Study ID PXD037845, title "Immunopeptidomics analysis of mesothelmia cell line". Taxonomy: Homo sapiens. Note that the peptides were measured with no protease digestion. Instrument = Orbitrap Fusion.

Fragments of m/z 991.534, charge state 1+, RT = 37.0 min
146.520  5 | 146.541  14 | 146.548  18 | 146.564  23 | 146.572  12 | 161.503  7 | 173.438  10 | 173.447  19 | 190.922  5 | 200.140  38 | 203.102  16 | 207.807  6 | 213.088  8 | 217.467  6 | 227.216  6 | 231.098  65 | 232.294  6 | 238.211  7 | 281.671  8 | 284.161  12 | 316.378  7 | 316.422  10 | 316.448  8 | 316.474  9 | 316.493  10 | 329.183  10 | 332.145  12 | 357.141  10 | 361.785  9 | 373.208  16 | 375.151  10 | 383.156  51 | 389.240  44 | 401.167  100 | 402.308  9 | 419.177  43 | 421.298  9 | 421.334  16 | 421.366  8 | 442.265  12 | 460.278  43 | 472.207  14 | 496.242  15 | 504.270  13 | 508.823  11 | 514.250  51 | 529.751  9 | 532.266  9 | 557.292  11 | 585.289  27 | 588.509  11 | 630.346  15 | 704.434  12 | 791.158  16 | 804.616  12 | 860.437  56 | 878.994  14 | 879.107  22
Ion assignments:
- 389.240: y3
- 460.278: y4
- 231.098: b2
- 332.145: b3
- 419.177: b4
- 532.266: b5
- 860.437: b8
- 442.265: y4-H2O
- 401.167: b4-H2O
- 514.250: b5-H2O
- 585.289: b6-H2O
- 203.102: a2
- 504.270: a5
- 200.140: internal AK
- 329.183: internal AKE
- 373.208: internal TSIA
Possible identities:
  TETSIAKEL 99%
Mods: none
Chemical formula: C42H74N10O17
Calculated mass: 990.5233 Da
Backbone bonds with an ion: 6 of 8
Order taken from the database: T1-E2, K7-E8